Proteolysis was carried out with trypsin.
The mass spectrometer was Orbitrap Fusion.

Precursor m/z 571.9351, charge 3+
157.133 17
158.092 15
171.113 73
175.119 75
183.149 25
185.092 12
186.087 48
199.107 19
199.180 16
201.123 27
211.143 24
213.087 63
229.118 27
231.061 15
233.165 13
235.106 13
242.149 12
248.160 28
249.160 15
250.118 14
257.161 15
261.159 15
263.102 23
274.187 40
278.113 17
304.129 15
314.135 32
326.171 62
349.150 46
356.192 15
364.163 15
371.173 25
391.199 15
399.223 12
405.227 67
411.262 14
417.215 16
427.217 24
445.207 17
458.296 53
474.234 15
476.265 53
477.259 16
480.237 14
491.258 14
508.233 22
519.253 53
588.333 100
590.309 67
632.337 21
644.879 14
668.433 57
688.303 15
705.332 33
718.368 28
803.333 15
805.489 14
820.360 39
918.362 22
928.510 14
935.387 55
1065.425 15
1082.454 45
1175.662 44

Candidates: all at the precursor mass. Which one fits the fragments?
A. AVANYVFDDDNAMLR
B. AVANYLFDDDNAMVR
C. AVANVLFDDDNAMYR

Choose B, AVANYLFDDDNAMVR. b and y ions matched: 5 for A, 14 for B and 4 for C.

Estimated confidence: very strong
Annotated peaks:
175.12 y1+
274.19 y2+
405.23 y3+
476.27 y4+
590.31 y5+
705.33 y6+
820.36 y7+
935.39 y8+
1082.45 y9+
171.11 b2+
242.15 b3+
356.19 b4+
519.25 b5+
632.34 b6+
158.09 y1-NH3+
257.16 y2-NH3+
688.30 y6-NH3+
803.33 y7-NH3+
918.36 y8-NH3+
1065.43 y9-NH3+
491.26 a5+
349.15 ANY internal
391.20 NYL internal
Likely interfering peptide: TPDLIPLC[+57.0215]HPLPLTK [z=3] - b2+ 199.11, y2+ 248.16, b3+ 314.14, b4+ 427.22, y4+ 458.30, y6+ 668.43, y7+ 805.49, y10+ 1175.66